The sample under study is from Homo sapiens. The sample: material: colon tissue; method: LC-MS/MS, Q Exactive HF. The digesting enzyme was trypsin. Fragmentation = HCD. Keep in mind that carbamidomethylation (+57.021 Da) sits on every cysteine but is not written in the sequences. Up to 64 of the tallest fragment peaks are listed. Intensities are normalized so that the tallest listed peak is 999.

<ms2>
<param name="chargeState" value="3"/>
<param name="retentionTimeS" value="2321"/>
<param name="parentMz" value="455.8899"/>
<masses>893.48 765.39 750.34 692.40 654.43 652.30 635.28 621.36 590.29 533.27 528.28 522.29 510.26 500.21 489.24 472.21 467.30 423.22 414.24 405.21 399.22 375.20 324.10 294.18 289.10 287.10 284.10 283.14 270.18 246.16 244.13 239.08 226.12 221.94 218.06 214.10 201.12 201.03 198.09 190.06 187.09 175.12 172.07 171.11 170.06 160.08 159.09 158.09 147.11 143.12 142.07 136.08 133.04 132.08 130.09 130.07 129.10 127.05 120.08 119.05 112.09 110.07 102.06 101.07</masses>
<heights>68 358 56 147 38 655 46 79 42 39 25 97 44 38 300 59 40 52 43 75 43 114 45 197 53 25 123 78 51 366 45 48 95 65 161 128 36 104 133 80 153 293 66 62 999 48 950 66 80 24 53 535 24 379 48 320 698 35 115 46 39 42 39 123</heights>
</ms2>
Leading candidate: WNGDKLYNEAR
ID confidence: 0.99
Alternatives: n/a
Formula: C60H88N18O19
Taxon: Homo sapiens
Observed mass: 1364.648 Da
Residues whose order the peaks leave open: G3-D4
Fragment annotation: {"159.09": "immonium W", "652.30": "y5", "136.08": "immonium Y", "246.16": "y2", "765.39": "y6", "489.24": "y4", "175.12": "y1", "284.10": "b2-NH3", "375.20": "y3", "893.48": "y7", "158.09": "y1-NH3", "172.07": "int. NG", "472.21": "y4-NH3", "635.28": "y5-NH3", "244.13": "int. DK", "414.24": "int. GDKL", "590.29": "y10^2", "102.06": "immonium E", "112.09": "immonium R-NH3", "533.27": "y9^2", "287.10": "int. NGD"}